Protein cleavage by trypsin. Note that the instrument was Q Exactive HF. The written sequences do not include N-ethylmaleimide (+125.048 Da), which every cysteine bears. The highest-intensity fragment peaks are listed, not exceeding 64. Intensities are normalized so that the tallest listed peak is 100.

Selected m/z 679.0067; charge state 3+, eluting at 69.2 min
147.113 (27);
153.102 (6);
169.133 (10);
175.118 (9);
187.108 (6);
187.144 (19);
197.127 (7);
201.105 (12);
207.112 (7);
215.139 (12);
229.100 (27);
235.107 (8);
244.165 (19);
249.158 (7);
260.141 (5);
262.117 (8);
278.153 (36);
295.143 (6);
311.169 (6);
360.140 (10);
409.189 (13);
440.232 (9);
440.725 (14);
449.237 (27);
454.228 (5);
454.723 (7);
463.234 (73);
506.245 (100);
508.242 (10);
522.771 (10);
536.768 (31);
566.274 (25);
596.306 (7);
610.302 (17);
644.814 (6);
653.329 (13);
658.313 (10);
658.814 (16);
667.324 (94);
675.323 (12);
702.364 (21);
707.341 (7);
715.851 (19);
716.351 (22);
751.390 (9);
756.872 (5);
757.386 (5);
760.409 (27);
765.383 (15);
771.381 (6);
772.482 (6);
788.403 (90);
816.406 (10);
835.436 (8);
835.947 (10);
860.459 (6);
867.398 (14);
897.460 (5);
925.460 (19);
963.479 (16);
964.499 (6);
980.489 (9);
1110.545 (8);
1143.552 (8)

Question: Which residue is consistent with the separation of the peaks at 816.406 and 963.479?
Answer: With a residue mass of 147.068, phenylalanine (F) matches the gap of 147.073.

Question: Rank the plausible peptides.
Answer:
1) QDRFAGLHFFNPVPMMK	0.99

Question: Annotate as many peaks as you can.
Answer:
y4: 506.245
b11^2+: 667.324
b7: 788.403
b8^2+: 463.234
y2: 278.153
b9^2+: 536.768
a7: 760.409
y1: 147.113
PM internal: 229.100
b12^2+ M+1: 716.351
y6: 702.364
b12^2+: 715.851
b8: 925.460
b10^2+: 610.302
y8: 963.479
b11-17^2+: 658.814
b13^2+: 765.383
y3: 409.189
PM-28 internal: 201.105
b6: 675.323
PMM internal: 360.140
PV-28 internal: 169.133
b11-18^2+: 658.313
y7: 816.406
y9: 1110.545
FN internal: 262.117
b8-17^2+: 454.723
b12-17^2+: 707.341
PV internal: 197.127
b7-17: 771.381
FF internal: 295.143
NPV internal: 311.169
a8: 897.460
b13-17^2+: 756.872
y2-18: 260.141
b8-18^2+: 454.228

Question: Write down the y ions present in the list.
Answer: y1, y2, y3, y4, y6, y7, y8 and y9.

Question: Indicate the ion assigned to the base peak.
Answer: The peak at m/z 506.245 comes from y4, that is, the last 4 residues (PMMK), charge 1+.

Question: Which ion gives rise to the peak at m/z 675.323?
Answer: The ion observed at m/z 675.323 is b6. It represents the first 6 residues (QDRFAG), charge 1+.

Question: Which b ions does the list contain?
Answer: b6, b7, b8, b9, b10, b11, b12 and b13.